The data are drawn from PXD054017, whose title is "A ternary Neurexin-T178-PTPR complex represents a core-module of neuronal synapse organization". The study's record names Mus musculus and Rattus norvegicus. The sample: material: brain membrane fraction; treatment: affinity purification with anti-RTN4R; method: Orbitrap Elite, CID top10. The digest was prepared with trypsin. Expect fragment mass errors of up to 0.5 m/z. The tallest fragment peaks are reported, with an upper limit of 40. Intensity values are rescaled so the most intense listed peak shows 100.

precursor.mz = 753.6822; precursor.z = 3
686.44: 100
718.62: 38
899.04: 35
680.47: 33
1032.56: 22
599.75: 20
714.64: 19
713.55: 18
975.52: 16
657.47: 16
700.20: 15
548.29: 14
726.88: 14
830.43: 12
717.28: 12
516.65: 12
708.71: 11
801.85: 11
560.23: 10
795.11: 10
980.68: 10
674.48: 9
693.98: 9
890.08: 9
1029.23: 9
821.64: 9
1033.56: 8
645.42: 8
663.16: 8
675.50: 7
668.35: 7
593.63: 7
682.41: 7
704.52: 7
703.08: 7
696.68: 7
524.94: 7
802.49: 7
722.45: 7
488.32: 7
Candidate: SDPYHATTGPLSPSK[Carbamidomethyl]DC[Carbamidomethyl]GSPK
Confidence in the match: uncertain, 55%
Runners-up: SDPYHATTGPLSPSKD[Carbamidomethyl]C[Carbamidomethyl]GSPK (outside chance, 10%)
The fragments leave the site open.
Measured neutral mass: 2258.025 Da
Fragment assignments, assuming the first: y19+++ 686.44, y17++ 899.04, y9+ 1032.56, y5+ 548.29, y16++ or y7-H2O+ 830.43, y10++ 560.23, y15++ 795.11, y18++ 980.68, y13++ 693.98, y17-H2O++ 890.08, y19++ 1029.23, y9+ iso1 1033.56